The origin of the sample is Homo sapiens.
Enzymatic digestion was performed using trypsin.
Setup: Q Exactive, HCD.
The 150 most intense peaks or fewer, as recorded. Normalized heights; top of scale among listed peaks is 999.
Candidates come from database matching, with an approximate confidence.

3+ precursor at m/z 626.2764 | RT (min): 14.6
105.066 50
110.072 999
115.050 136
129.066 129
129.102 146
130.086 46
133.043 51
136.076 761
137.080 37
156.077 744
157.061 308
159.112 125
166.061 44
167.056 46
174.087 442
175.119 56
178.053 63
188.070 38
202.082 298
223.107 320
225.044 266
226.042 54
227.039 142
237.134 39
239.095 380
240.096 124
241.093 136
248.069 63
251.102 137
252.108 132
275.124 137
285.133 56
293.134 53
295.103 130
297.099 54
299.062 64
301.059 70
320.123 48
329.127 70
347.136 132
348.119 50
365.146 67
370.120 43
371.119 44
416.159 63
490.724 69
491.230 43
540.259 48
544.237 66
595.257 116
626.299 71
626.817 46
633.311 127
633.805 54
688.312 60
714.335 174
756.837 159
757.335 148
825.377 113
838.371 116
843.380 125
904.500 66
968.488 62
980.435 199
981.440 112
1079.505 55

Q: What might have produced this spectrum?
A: NSYSC[Carbamidomethyl]SVVHEGLHNHH (0.99)

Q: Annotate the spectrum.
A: imm H 110.072; imm Y 136.076; y1 156.077; a2 174.087; internal SY-CO 223.107; b2 202.082; y8 980.435; y6 714.335; y13^2+ 756.837; y13^2+ M+1 757.335; y2-H2O 275.124; internal SY 251.102; b3-H2O 347.136; internal HN 252.108; y11^2+ 633.311; y7 843.380; y14^2+ 838.371; y7-H2O 825.377; y8 M+1 981.440; y8^2+ 490.724; b3 365.146; y4 544.237; internal SC[Carbamidomethyl] 248.069; y9 1079.505; y2 293.134; imm C(cam) 133.043; b3-NH3 348.119; y9^2+ 540.259; y8^2+ M+1 491.230; internal VH 237.134; imm Y M+1 137.080

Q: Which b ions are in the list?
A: b2 and b3.